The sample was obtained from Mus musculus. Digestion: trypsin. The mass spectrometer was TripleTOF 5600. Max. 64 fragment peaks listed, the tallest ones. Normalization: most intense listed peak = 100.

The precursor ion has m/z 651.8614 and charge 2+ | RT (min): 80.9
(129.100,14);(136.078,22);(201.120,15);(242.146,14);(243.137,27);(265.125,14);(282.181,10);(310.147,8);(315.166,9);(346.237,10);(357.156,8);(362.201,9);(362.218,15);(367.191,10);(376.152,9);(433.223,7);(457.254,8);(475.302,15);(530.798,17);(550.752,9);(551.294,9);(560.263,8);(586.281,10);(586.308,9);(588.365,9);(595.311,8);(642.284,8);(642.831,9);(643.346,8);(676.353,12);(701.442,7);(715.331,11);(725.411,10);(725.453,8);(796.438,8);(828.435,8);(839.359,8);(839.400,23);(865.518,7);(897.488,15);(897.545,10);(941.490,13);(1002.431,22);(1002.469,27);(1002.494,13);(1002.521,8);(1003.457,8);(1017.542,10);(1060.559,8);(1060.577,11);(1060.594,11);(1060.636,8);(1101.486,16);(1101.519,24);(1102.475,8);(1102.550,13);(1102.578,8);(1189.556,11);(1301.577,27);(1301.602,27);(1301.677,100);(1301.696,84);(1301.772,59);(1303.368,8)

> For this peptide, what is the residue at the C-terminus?
K = lysine.

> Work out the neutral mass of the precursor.
Take the m/z, subtract 1.00728, multiply what remains by 2, and you get 1301.708 Da.

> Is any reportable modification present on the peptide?
No.

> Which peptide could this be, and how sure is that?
{"LEYTAHILSQK": "99%"}

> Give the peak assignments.
362.20 (y3); 475.30 (y4); 588.37 (y5); 725.41 (y6); 796.44 (y7); 897.49 (y8); 1060.58 (y9); 530.80 (y9^2); 595.31 (y10^2); 243.14 (b2); 715.33 (b6); 828.44 (b7); 941.49 (b8); 129.10 (y1-H2O); 586.31 (y10-H2O^2); 560.26 (b5-H2O); 642.83 (parent-H2O^2); 643.35 (parent-NH3^2); 310.15 (int TAH); 136.08 (immonium Y)

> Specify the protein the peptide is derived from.
Olfactomedin-4 (Olfm4, Q3UZZ4), residues 94 to 104.